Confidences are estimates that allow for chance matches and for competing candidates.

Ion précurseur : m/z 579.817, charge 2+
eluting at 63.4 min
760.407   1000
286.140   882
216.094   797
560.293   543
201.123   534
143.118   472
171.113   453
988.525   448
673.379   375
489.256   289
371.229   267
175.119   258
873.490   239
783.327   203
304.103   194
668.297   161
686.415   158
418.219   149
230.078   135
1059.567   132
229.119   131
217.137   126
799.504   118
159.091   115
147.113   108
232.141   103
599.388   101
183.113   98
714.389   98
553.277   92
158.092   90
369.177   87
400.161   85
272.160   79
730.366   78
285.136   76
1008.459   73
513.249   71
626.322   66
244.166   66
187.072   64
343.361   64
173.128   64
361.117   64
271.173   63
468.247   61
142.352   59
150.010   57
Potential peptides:
  VADISLAAWGR, 0.99
Molecular formula: C52H83N15O15 | Theoretical neutral mass: 1157.6193 Da | Intensity explained: 65% | Observed mass: 1157.619 Da
Fragment matches: y1 +R 175.119, y2 +G 232.141, y3 +W 418.219, y4 +A 489.256, y5 +A 560.293, y6 +L 673.379, y7 +S 760.407, y8 +I 873.490, y9 +D 988.525, y10 +A 1059.567, b2 +VA 171.113, b3 +D 286.140, y1-NH3 158.092, b5-H2O 468.247, a2 143.118, internal-IS-CO 173.128, internal-IS-H2O 183.113, internal-AD 187.072, internal-IS 201.123, internal-DI 229.119, internal-SLA 272.160, immonium W 159.091
Probably co-isolated: FHDLLSQLDDQYSR/3 at m/z 579.61, with b2 285.136, b3 400.161, b4 513.249, y5 668.297, y6 783.327

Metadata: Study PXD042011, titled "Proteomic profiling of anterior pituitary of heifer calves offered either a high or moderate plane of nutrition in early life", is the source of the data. The sample under study is from Bos taurus. Experimental condition: material: anterior pituitary; time: 21 weeks of age. The proteins were cleaved with trypsin. Acquired on Q Exactive HF with HCD.